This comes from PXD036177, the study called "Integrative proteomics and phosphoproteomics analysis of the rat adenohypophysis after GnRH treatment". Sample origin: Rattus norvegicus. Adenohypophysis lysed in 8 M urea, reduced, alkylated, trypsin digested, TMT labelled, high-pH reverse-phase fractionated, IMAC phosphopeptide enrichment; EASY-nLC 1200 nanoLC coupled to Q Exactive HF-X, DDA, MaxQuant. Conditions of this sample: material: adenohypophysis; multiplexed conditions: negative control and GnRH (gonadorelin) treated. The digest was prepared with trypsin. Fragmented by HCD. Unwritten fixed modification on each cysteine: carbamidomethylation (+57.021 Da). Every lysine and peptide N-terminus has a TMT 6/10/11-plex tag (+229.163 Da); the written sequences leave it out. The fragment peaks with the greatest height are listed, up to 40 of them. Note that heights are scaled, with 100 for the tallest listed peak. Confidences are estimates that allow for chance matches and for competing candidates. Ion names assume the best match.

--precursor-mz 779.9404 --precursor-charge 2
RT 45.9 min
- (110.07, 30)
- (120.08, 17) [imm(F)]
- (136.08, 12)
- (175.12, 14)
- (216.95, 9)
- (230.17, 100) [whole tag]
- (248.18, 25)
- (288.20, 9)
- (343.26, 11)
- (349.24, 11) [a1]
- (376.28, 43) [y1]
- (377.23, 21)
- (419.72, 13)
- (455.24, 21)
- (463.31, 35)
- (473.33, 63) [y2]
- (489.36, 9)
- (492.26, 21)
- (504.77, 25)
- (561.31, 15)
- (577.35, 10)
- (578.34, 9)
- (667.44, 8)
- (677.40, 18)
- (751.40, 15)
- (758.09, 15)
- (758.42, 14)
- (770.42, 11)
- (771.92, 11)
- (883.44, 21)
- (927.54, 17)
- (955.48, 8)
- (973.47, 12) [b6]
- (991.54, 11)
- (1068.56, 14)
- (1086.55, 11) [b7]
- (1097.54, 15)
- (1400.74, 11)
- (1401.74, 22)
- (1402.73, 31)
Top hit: FFCTTSIPK
How sure: 99%
Also possible: none
Elemental formula: C67[13C]8H117N13[15N]2O18S
Monoisotopic mass: 1557.8631 Da
Error: +2.0 ppm
Neutral mass: 1557.866 Da